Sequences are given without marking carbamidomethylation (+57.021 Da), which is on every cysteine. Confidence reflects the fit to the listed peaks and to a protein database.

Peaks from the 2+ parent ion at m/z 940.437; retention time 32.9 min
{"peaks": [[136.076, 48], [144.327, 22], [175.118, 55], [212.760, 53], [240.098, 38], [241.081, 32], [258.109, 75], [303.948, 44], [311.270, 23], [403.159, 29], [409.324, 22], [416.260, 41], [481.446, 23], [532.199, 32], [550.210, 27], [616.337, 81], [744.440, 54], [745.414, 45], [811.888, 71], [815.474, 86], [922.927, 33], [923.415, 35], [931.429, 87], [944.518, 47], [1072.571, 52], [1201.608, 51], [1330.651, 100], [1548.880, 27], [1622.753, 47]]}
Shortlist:
#1 EQYEEEQEAKAELQR | near certain, 99%
Mods: none
Matched intensity: 76%
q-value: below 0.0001
Measured neutral mass: 1878.859 Da
Residues whose order the peaks leave open: E1-Q2, Y3-E4, A11-E12, L13-Q14
Peak annotations:
- imm(Y), 136.076
- y(1), 175.118
- b(2)-H2O, 240.098
- b(2)-NH3, 241.081
- b(2), 258.109
- b(3)-H2O, 403.159
- y(3), 416.260
- b(4)-H2O, 532.199
- b(4), 550.210
- y(5), 616.337
- y(6), 744.440
- y(13)++, 811.888
- y(7), 815.474
- precursor-H2O++, 931.429
- y(8), 944.518
- y(9), 1072.571
- y(10), 1201.608
- y(11), 1330.651
- y(13), 1622.753

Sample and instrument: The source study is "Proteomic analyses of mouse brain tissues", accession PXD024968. Organism(s): Mus musculus. Proteins were subjected to digestion with trypsin. How were the spectra acquired? On Q Exactive HF, using HCD.